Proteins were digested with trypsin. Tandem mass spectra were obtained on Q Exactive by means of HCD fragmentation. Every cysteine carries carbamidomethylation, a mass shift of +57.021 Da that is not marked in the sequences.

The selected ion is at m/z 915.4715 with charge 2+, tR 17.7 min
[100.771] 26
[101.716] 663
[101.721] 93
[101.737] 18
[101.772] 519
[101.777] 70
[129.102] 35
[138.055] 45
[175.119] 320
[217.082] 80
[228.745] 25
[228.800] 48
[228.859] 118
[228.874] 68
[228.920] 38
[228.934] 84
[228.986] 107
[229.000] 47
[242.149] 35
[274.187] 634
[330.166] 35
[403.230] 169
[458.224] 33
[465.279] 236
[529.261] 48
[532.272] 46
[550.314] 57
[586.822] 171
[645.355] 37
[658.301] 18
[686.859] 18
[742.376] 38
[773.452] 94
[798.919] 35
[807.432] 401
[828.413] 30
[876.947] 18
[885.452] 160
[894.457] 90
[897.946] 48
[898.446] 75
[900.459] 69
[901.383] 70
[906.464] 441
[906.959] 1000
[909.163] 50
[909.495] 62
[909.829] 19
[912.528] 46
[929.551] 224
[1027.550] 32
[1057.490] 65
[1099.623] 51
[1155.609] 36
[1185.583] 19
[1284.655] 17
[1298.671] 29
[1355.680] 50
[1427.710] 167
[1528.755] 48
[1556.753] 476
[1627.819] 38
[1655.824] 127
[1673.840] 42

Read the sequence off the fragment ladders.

The 2+ precursor ion, m/z 915.4715, has neutral mass 1828.928 Da.

y series, read from the C-terminus, beginning at water plus a proton (19.018):
y1 175.119: +156.101 = R
y2 274.187: +99.068 = V
y3 403.230: +129.043 = E
y4 532.272: +129.042 = E
y5 645.355: +113.083 = L/I
y6 773.452: +128.097 = K
y7 929.551: +156.099 = R
Delta mass, final y ion to intact peptide (MH+): 900.38 = an open gap

Beginning at a proton (1.007), read the b ions from the N-terminus:
b2 217.082: +216.075 = a mass that would fit D + T, or E + S
b3 330.166: +113.084 = L/I
b4 458.224: +128.058 = Q
b5 529.261: +71.037 = A
b6 658.301: +129.040 = E
b8 901.383: +243.082 = a mass that would fit D + Q, or E + N, or G + W
b9 1057.490: +156.107 = R
b10 1185.583: +128.093 = K
b11 1298.671: +113.088 = L/I
b12 1427.710: +129.039 = E
b13 1556.753: +129.043 = E
b14 1655.824: +99.071 = V
From the last b ion to the whole peptide (MH+ - H2O): 156.10 = R

What the steps support is <gap 216.075>LQAE<gap 243.082>RKLEEVR; they leave the rest open. Any L could be I.

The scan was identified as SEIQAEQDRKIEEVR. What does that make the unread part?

SE weighs 216.075, for the gap of 216.075.
QD weighs 243.086, for the gap of 243.082.
Total: 1828.928 Da calculated, 1828.928 Da from the precursor.

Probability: 0.99
Ions assigned:
175.119 y1
217.082 b2
242.149 int IQ
274.187 y2
330.166 b3
403.230 y3
458.224 b4
465.279 y7 2+
529.261 b5
532.272 y4
586.822 y9 2+
645.355 y5
658.301 b6
686.859 y11 2+
742.376 y12-NH3 2+
773.452 y6
798.919 y13-NH3 2+
807.432 y13 2+
828.413 b14 2+
901.383 b8
906.464 p-H2O 2+
906.959 p-NH3 2+
912.528 y7-NH3
929.551 y7
1027.550 y8-NH3
1057.490 b9
1155.609 y9-NH3
1185.583 b10
1284.655 y10-NH3
1298.671 b11
1355.680 y11-NH3
1427.710 b12
1528.755 a13
1556.753 b13
1627.819 a14
1655.824 b14